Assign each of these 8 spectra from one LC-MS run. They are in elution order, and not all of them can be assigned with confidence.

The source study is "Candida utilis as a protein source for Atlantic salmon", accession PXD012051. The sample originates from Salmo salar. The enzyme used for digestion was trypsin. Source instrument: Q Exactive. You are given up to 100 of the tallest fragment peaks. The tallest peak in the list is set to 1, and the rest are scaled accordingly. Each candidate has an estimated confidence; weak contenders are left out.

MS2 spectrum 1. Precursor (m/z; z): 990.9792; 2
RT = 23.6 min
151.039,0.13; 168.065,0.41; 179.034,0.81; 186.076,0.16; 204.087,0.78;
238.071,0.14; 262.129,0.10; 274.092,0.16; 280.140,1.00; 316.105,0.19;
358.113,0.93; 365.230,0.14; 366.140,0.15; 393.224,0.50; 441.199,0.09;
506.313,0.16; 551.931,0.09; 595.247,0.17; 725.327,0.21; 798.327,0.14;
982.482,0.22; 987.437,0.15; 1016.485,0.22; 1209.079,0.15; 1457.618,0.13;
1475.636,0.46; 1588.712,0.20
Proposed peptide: AAHLLGGETDHSHTLQSGK + a sodium ion in place of a proton (+21.982 Da) (site open) 40%
Ions assigned: y14 1475.636, y15 1588.712, b3 280.140, b4 393.224, b5 506.313, b10 987.437, b14(2+) 725.327, y14-H2O 1457.618, b3-H2O 262.129, a4 365.230, precursor-NH3(2+) 982.482

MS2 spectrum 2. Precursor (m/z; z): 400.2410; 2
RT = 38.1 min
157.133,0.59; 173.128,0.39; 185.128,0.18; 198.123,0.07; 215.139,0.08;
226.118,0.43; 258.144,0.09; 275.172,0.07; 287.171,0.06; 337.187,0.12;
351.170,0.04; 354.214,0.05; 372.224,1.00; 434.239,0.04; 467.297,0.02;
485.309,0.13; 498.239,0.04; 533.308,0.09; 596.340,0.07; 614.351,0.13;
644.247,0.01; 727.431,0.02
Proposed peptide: ALEIPQK picked at isotope +1 99%
Modified residues: none
Ions assigned: y2 275.172, y3 372.224, y4 485.309, y5 614.351, y6 727.431, b2 185.128, y2-NH3 258.144, y3-H2O 354.214, y4-H2O 467.297, y5-H2O 596.340, a2 157.133, internal PQ-CO 198.123, internal PQ 226.118

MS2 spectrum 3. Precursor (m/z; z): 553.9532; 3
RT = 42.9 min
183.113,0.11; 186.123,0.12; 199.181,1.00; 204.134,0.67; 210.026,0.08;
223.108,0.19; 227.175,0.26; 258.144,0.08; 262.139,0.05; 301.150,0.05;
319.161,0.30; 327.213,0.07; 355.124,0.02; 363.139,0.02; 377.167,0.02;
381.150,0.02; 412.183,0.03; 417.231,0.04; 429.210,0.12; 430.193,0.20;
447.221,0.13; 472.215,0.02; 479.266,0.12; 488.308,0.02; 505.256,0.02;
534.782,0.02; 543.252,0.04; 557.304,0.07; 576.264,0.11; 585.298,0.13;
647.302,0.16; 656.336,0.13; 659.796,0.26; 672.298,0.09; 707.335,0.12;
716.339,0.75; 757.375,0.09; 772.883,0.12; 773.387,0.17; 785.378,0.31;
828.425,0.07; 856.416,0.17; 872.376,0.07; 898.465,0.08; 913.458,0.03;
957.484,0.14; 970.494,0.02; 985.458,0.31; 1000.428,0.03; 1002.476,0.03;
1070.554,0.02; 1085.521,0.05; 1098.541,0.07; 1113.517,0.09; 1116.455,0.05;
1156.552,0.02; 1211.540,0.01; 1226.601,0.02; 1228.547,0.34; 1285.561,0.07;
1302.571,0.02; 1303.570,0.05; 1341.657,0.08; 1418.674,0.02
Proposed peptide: LLIGREEAEAEQDGK picked at isotope +2 99%
Modified residues: none
Ions assigned: y2 204.134, y3 319.161, y4 447.221, y5 576.264, y6 647.302, y12(2+) 659.796, y13(2+) 716.339, y14(2+) 772.883, b2 227.175, y2-H2O 186.123, y3-H2O 301.150, y4-H2O 429.210, y4-NH3 430.193, y13-H2O(2+) 707.335, a2 199.181, internal IGR 327.213, internal GREE 472.215, y14(2+) 13C 773.387

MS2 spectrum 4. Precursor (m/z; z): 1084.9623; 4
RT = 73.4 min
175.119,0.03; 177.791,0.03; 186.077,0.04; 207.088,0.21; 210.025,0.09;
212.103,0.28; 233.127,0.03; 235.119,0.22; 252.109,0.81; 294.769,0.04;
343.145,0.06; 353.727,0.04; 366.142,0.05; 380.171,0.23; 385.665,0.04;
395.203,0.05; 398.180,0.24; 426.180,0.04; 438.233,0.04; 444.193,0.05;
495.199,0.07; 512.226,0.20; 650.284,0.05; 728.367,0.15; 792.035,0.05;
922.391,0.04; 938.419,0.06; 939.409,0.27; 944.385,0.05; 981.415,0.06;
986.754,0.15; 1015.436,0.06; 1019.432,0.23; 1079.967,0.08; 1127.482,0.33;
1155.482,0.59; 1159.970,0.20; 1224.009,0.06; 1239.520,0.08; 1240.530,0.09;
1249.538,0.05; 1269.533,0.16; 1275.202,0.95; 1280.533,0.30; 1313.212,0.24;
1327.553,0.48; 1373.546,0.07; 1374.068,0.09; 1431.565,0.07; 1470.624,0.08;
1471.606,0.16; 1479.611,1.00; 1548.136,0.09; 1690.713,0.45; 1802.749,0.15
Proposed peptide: YPHNPNMTPSTHPN[Deamidated]ADLESNFC[Carbamidomethyl]RNPDGDSEGPWC[Carbamidomethyl]YTR picked at isotope +2 70%; else YPHNPNMTPSTHPNADLESNFC[Carbamidomethyl]RN[Deamidated]PDGDSEGPWC[Carbamidomethyl]YTR picked at isotope +2 10%; else YPHNPNMTPSTHPNADLESN[Deamidated]FC[Carbamidomethyl]RNPDGDSEGPWC[Carbamidomethyl]YTR picked at isotope +2 5%
Ions assigned for the first candidate: y1 175.119, y7 939.409, y9 1155.482, y11 1327.553, y20(2+) 1224.009, y21(2+) 1280.533, y23(2+) 1373.546, y25(2+) 1479.611, y25(3+) 986.754, y26(2+) 1548.136, y29(2+) 1690.713, y29(3+) 1127.482, y33(3+) 1275.202, y34(3+) 1313.212, y35(4+) 1019.432, b3 398.180, b4 512.226, b11 1240.530, y7-NH3 922.391, y25-H2O(2+) 1470.624, b3-H2O 380.171, b4-NH3 495.199, a2 233.127, precursor-H2O(4+) 1079.967, internal NP 212.103, internal PH 235.119, internal HN 252.109, internal PNM 343.145, internal PNMT 444.193

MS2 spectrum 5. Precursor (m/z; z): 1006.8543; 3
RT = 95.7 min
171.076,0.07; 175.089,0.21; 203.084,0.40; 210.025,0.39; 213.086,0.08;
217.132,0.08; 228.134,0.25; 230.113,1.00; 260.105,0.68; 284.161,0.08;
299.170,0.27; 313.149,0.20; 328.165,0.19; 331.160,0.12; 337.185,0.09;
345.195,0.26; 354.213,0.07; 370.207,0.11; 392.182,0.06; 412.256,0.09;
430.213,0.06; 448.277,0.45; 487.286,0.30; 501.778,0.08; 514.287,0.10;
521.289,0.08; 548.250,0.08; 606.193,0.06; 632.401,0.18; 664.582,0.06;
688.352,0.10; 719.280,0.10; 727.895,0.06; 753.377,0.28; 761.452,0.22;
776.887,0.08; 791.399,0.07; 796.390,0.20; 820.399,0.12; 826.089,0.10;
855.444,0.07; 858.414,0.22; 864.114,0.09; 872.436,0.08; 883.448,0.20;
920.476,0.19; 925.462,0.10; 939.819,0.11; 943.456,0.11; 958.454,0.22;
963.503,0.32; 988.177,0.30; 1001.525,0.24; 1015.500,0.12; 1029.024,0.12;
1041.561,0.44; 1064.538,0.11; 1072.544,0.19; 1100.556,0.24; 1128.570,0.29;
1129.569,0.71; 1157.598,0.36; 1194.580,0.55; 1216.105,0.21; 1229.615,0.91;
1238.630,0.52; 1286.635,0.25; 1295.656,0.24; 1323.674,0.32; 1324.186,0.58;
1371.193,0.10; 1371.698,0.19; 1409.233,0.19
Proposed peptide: MAGLGLYGH[Carbamidomethyl]YVRPHVGTYLDEAITSIK 45%; else MAGLGLYGHYVRPH[Carbamidomethyl]VGTYLDEAITSIK 15%
Ions assigned for the first candidate: y4 448.277, y6 632.401, y7 761.452, y19(2+) 1128.570, y21(2+) 1238.630, y23(2+) 1323.674, b2 203.084, b3 260.105, b5 430.213, b12(2+) 688.352, b16(2+) 883.448, b18(2+) 1015.500, b20(2+) 1129.569, b22(2+) 1229.615, b14-H2O(2+) 796.390, b17-NH3(2+) 925.462, b25-H2O(2+) 1371.193, b25-NH3(2+) 1371.698, a2 175.089, internal GLG 228.134, internal AGLG 299.170, internal YLD 392.182, y23(2+) 13C 1324.186

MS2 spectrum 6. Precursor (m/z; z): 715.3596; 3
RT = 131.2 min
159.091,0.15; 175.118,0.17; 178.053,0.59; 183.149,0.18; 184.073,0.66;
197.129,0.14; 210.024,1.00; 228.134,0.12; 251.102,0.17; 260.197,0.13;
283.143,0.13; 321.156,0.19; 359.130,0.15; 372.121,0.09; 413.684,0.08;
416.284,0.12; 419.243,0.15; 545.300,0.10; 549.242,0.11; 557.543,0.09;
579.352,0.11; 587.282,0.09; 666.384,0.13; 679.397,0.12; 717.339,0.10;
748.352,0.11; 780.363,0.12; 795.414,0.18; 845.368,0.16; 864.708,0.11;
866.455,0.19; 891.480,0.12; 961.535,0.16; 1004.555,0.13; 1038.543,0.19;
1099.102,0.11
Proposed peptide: QMEQISQFLTAAESYGVIK picked at isotope +1 50%; else Q[Deamidated]MEQISQFLTAAESYGVIK 15%; else QMEQISQ[Deamidated]FLTAAESYGVIK 15%; else QMEQ[Deamidated]ISQFLTAAESYGVIK 10%
Ions assigned for the first candidate: y2 260.197, y4 416.284, y5 579.352, y6 666.384, y7 795.414, y8 866.455, y10 1038.543, b7 845.368, b3-NH3 372.121

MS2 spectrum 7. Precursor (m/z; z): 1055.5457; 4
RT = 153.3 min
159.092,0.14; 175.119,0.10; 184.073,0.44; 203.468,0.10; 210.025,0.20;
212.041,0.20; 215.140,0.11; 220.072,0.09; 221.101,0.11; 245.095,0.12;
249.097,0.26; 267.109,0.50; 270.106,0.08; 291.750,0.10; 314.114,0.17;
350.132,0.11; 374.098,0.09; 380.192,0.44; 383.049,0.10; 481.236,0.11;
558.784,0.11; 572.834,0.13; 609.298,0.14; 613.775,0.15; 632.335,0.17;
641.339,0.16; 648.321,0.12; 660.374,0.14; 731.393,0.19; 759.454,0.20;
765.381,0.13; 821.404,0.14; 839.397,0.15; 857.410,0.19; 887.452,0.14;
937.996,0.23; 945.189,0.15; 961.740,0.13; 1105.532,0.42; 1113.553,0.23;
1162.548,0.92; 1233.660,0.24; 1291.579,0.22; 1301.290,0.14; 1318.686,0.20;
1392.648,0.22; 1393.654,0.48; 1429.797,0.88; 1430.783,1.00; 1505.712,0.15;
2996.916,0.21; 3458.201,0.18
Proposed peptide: EHITQTFPNINDLVKQSIFISVSVLTEGGGEMVEAEKR picked at isotope +3 75%; else EHITQTFPNIN[Deamidated]DLVKQSIFISVSVLTEGGGEMVEAEKR picked at isotope +2 5%; else EHITQTFPN[Deamidated]INDLVKQSIFISVSVLTEGGGEMVEAEKR picked at isotope +2 5%; else EHITQTFPNINDLVKQ[Deamidated]SIFISVSVLTEGGGEMVEAEKR picked at isotope +2 5%
Ions assigned for the first candidate: y1 175.119, y5 632.335, y6 731.393, y10 1105.532, y11 1162.548, y12 1291.579, y13 1392.648, y14 1505.712, b2 267.109, b3 380.192, b4 481.236, b5 609.298, b7 857.410, b11(2+) 648.321, y17-NH3(2+) 887.452, b2-H2O 249.097, b7-H2O 839.397, b12-NH3 1393.654, internal IT 215.140

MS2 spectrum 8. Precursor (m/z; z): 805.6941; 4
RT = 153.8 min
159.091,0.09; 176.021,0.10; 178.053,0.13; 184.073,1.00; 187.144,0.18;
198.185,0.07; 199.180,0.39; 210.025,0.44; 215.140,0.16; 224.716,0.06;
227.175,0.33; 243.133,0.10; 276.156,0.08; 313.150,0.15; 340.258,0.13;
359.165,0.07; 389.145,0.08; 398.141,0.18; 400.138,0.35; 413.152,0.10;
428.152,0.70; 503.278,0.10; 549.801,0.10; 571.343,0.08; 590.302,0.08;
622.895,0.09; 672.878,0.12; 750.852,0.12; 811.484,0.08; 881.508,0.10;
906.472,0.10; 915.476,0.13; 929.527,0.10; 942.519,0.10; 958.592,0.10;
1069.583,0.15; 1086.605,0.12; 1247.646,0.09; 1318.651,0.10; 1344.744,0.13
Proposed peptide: LIILTQEYTVTLEDLEASVENLKVNIEK picked at isotope +2 90%
Modified residues: none
Ions assigned: y2 276.156, y4 503.278, y9 1086.605, y16(2+) 915.476, b2 227.175, b3 340.258, b7 811.484, y9-NH3 1069.583, y16-H2O(2+) 906.472, a2 199.180